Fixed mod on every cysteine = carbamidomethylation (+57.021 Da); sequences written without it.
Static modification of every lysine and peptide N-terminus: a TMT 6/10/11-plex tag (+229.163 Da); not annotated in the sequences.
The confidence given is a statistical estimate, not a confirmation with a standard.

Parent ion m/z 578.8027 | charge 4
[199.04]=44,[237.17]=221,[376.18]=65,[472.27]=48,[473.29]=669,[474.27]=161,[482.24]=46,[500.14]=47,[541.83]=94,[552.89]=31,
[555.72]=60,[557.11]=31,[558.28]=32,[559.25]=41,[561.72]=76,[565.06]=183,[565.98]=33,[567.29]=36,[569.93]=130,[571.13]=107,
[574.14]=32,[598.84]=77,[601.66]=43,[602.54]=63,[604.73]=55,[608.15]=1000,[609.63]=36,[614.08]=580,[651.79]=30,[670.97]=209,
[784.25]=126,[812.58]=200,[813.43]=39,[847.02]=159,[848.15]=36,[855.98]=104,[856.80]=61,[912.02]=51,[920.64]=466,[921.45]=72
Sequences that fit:
1. GEGGTTNPHIFPEGSEPK | very likely, 90%
Formula: C96[13C]8H160N24[15N]2O33
Intensity explained: 51%
Bond coverage: 6 of 17
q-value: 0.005
From protein: Ubiquitin thioesterase OTUB1 (OTUB1, Q96FW1)
Residues: 239-256
Peak assignments: 376.18: y1 | 602.54: y3 | 614.08: y15+++ | 670.97: b11++ | 784.25: b13++ | 812.58: b14++ | 855.98: b15++ | 847.02: b15-H2O++ | 237.17: y2++ or b3++ | 473.29: y2 or b3 | 920.64: y15++ or b16++

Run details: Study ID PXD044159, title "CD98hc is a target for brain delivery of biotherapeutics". Sample source (organism): Homo sapiens. Peptides were generated by digestion with trypsin. The mass spectrometer used was Orbitrap Fusion, with CID as the fragmentation method. MS2 resolution: low (0.5 m/z tolerance).